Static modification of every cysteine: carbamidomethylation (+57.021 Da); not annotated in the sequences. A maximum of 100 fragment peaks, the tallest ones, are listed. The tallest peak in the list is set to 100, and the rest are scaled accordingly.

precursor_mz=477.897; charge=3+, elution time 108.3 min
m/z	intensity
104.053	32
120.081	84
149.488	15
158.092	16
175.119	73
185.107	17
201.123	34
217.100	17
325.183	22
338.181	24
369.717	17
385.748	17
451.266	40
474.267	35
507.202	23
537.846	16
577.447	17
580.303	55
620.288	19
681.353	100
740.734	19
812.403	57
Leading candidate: FCQALMTELYR
Match confidence: 99%
Competing matches: nothing close
PTMs: only the fixed ones
Chemical formula: C63H98N16O18S2
Calculated mass: 1430.6686 Da
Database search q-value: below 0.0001
Protein: NADP-specific glutamate dehydrogenase (gdhA, P00370)
Observed mass: 1430.669 Da
Residues whose order the peaks leave open: F1-A4
Matched peaks: 175.119 is y1 | 338.181 is y2 | 451.266 is y3 | 580.303 is y4 | 681.353 is y5 | 812.403 is y6 | 507.202 is b4 | 620.288 is b5 | 158.092 is y1-NH3 | 104.053 is Imm-M | 120.081 is Imm-F

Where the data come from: Species listed for the study: Escherichia coli and Bacillus subtilis subsp. subtilis 6051-HGW. Conditions of this sample: strain: K12; material: cells; medium: M9 minimal medium with glucose; treatment: glucose-2-13C labeling; dose: 0% 13C2 glucose (natural abundance). The protein sample was treated with trypsin for digestion. Tandem mass spectra were obtained on Q Exactive Plus by means of HCD fragmentation.